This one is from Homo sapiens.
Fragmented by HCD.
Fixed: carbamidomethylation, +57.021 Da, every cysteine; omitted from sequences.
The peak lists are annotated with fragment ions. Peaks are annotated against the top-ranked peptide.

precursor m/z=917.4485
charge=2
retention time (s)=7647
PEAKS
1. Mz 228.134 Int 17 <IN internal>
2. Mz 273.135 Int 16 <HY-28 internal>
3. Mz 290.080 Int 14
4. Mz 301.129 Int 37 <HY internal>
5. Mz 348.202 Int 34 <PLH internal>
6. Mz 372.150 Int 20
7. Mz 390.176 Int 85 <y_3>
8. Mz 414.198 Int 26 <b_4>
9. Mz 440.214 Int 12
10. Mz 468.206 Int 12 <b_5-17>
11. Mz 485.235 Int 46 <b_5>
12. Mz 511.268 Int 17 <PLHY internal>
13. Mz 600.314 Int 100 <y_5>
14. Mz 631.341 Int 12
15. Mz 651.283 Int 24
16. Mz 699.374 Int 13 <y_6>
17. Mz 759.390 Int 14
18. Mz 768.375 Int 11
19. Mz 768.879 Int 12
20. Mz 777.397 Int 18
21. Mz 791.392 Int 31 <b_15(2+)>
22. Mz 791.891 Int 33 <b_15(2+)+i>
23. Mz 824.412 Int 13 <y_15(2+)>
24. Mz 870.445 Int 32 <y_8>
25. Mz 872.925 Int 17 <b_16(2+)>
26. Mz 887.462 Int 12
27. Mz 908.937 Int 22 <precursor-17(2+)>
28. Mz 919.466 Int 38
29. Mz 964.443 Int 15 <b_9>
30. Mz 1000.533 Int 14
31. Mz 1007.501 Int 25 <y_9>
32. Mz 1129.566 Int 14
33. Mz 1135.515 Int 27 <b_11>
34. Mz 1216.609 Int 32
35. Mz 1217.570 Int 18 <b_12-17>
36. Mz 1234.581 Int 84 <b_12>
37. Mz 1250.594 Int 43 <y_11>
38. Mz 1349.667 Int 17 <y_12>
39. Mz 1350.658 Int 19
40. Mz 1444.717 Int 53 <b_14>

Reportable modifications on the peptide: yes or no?
Nope.

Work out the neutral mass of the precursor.
Neutral mass: 1832.882 Da; formula: (m/z − 1.00728) × 2.

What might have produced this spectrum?
  ADINAVNEHGNVPLHYA - firm, 99%

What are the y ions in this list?
y3, y5, y6, y8, y9, y11, y12 and y15.

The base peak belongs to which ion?
m/z 600.314 corresponds to y_5, i.e. the last 5 residues (PLHYA), charge 1+.